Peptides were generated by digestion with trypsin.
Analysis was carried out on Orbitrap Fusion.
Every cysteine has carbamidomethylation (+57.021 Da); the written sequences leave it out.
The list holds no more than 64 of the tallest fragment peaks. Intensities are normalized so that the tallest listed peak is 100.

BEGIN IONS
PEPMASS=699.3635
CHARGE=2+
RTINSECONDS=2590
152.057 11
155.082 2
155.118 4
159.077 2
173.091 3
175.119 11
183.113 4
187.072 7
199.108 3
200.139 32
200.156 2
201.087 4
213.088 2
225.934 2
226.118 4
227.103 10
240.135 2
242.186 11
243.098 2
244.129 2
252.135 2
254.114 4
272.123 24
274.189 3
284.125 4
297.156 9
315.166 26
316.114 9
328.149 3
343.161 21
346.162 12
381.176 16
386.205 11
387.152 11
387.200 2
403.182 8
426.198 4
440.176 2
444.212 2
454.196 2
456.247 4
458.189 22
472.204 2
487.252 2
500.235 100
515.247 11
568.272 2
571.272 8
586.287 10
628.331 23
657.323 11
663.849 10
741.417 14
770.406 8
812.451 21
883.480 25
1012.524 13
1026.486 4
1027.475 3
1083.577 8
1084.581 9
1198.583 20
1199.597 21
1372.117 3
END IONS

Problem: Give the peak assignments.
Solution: 155.082 is int. PG, 159.077 is int. DA-CO, 173.091 is int. AE-CO, 183.113 is b2-NH3, 187.072 is int. DA, 199.108 is int. PE-CO, 200.139 is b2, 201.087 is int. AE, 227.103 is int. PE, 242.186 is int. LK, 244.129 is int. KD, 252.135 is int. PGP, 254.114 is int. AEA-H2O, 272.123 is int. AEA, 284.125 is int. GPE, 297.156 is b3-H2O, 315.166 is b3, 316.114 is int. DAE, 328.149 is y3-H2O, 343.161 is int. AEAA, 346.162 is y3, 381.176 is int. PGPE, 386.205 is b4, 387.152 is int. DAEA, 403.182 is y4, 444.212 is int. KDAE, 487.252 is a5, 500.235 is y5, 515.247 is b5, 568.272 is b6-H2O, 586.287 is b6, 628.331 is y6, 657.323 is b7, 663.849 is y13^2, 741.417 is y7, 770.406 is b8, 812.451 is y8, 883.480 is y9, 1012.524 is y10, 1083.577 is y11, 1084.581 is y11 isotope, 1198.583 is y12

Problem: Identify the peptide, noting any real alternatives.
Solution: AKDAEAALKPGPET
How sure: very high

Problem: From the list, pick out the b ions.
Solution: b2, b3, b4, b5, b6, b7 and b8.

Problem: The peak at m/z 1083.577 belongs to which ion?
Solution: What appears at m/z 1083.577 is y11, namely the last 11 residues (AEAALKPGPET), charge 1+.